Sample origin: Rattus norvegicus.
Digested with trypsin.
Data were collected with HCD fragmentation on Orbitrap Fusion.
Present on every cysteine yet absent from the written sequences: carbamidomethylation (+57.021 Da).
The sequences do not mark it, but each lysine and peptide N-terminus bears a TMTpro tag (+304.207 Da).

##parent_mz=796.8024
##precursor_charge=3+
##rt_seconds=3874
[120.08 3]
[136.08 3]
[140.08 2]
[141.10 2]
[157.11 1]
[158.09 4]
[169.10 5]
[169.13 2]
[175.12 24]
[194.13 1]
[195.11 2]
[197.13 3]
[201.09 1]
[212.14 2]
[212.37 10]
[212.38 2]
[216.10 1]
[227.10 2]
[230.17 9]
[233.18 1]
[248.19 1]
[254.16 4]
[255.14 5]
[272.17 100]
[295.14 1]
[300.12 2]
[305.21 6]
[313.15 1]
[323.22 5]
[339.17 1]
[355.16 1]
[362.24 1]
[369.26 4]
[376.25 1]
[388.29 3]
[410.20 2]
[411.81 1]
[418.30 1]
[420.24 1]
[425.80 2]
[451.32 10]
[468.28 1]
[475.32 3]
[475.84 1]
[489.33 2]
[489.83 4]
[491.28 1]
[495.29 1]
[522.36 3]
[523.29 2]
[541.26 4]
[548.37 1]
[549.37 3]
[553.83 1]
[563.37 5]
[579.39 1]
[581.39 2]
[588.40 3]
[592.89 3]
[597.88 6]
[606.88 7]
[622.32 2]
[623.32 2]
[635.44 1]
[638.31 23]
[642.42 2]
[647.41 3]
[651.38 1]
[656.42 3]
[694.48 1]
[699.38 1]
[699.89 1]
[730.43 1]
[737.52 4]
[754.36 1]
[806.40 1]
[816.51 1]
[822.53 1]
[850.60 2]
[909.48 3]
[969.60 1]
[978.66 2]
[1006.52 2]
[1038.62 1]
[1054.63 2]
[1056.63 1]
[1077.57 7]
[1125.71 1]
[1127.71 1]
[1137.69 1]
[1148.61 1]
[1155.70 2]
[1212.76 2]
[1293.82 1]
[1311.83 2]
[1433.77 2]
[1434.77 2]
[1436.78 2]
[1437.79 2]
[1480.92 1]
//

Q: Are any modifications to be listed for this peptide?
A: No, none.

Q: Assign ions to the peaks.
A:
y1	175.12
y2	272.17
y8	909.48
y10	1077.57
b1	737.52
b1²⁺	369.26
b2	850.60
b2²⁺	425.80
b3	978.66
b3²⁺	489.83
b4²⁺	563.37
b5	1212.76
b5²⁺	606.88
b6	1311.83
b6²⁺	656.42
y1-H2O	157.11
y1-NH3	158.09
y2-H2O	254.16
y2-NH3	255.14
b5-H2O²⁺	597.88
b6-H2O	1293.82
b6-H2O²⁺	647.41
internal PA-CO	141.10
internal PA	169.10
internal VP-CO	169.13
internal PP	195.11
internal VP	197.13
internal SQ	216.10
internal PSQ-H2O	295.14
internal PSQ	313.15
internal PPSQ	410.20
internal PPSQL	523.29
internal PSQLD	541.26
internal PPSQLD	638.31
immonium F	120.08
intact tag	305.21

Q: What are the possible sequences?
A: KIQFSVPAPPSQLDPR
Assignment confidence: 0.99
Alternatives: none close

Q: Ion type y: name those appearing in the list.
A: y1, y2, y8 and y10.